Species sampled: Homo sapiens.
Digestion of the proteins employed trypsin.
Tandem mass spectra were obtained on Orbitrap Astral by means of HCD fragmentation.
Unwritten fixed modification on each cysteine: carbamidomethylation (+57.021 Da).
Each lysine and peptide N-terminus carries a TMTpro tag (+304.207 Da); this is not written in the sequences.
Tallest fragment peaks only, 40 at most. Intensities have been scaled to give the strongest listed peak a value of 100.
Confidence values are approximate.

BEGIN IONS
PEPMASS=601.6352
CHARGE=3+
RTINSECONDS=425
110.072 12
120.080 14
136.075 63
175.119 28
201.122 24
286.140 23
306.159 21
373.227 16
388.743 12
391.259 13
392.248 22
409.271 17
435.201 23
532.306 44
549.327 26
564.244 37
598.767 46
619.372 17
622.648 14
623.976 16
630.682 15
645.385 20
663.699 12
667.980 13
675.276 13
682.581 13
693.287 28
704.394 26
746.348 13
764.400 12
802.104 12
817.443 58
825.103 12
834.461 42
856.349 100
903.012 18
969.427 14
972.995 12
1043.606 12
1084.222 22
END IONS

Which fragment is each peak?
136.075: Y immonium; 175.119: y1; 286.140: int(LGD); 306.159: y2; 392.248: b1; 435.201: y3; 532.306: b2-NH3; 549.327: b2; 564.244: y4; 645.385: b3-NH3; 675.276: y5-H2O; 693.287: y5; 817.443: b5-NH3; 834.461: b5; 856.349: y6; 969.427: y7

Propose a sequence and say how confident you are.
1) SR[Deamidated]LGDLYEEEMR | probable

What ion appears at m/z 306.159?
Peak m/z 306.159 -> y2: the last 2 residues (MR), charge 1+.

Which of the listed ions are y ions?
y1, y2, y3, y4, y5, y6 and y7.